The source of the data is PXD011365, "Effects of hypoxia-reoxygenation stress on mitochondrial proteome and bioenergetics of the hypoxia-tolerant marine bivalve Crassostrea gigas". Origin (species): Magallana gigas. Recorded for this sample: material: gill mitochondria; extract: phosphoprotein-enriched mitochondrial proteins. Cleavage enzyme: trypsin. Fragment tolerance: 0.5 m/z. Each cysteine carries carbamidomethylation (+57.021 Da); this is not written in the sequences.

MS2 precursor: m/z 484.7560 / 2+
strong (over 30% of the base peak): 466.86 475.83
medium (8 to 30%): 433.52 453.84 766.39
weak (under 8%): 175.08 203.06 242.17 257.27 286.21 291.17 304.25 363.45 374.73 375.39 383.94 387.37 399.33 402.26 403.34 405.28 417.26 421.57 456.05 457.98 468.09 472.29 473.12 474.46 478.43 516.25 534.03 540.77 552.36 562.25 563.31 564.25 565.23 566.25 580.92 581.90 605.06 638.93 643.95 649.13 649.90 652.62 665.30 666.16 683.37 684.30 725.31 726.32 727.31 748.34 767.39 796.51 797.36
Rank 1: TTTTFIER
Est. probability: 70%
Alternative assignments: TTTTFLER 30%
Matched peaks (best match): y3 417.26 | y4 564.25 | y6 766.39 | b2 203.06 | precursor-H2O++ 475.83 | y4 iso1 565.23 | y6 iso1 767.39